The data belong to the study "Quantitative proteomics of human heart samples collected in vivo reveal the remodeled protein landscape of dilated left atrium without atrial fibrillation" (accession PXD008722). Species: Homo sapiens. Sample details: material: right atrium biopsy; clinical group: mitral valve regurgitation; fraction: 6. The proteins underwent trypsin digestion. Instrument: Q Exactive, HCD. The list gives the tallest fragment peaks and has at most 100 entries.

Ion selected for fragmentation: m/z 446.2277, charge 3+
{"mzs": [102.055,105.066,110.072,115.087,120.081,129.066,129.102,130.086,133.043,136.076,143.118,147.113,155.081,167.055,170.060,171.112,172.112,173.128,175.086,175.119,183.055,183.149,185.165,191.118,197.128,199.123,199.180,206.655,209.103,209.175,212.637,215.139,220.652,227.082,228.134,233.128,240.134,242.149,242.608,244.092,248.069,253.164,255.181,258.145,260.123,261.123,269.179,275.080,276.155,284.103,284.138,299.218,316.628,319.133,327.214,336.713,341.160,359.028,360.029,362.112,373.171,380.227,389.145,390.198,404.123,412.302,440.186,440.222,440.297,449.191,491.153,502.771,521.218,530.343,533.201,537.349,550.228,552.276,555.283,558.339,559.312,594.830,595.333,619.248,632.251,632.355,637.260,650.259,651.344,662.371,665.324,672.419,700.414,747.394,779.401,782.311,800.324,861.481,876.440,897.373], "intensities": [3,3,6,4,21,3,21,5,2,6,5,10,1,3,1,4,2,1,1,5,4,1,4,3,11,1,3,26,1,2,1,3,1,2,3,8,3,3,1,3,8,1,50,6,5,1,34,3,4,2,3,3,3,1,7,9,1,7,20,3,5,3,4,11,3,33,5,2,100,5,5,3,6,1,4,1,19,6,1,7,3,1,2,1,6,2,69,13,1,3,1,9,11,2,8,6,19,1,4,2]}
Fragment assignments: y1 = 147.113, y2 = 276.155, y3 = 390.198, y4 = 550.228, y5 = 637.260, y5++ = 319.133, y6 = 800.324, y7 = 897.373, y7++ = 449.191, b3 = 327.214, b4 = 440.297, b4++ = 220.652, b5 = 537.349, b5++ = 269.179, b6 = 700.414, y1-H2O = 129.102, y1-NH3 = 130.086, y2-H2O = 258.145, y3-NH3 = 373.171, y4-NH3 = 533.201, y5-H2O = 619.248, y6-H2O = 782.311, y7-H2O++ = 440.186, b2-NH3 = 253.164, a3 = 299.218, a4 = 412.302, a6 = 672.419, precursor-H2O+++ = 440.222, internal GL-CO = 143.118, internal GL = 171.112, internal PY-CO = 233.128, internal NE = 244.092, internal SC[Carbamidomethyl] = 248.069, internal PY = 261.123, internal C[Carbamidomethyl]N = 275.080, internal SC[Carbamidomethyl]N = 362.112, internal C[Carbamidomethyl]NE = 404.123, internal SC[Carbamidomethyl]NE = 491.153, immonium E = 102.055, immonium C(cam) = 133.043, immonium Y = 136.076
Likeliest peptide: LRGLPYSC[Carbamidomethyl]NEK
ID confidence: confident
Close rivals: none found
Formula: C57H93N17O18S; Calculated monoisotopic mass: 1335.6605 Da; Matched intensity: 60%; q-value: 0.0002; Measured neutral mass: 1335.661 Da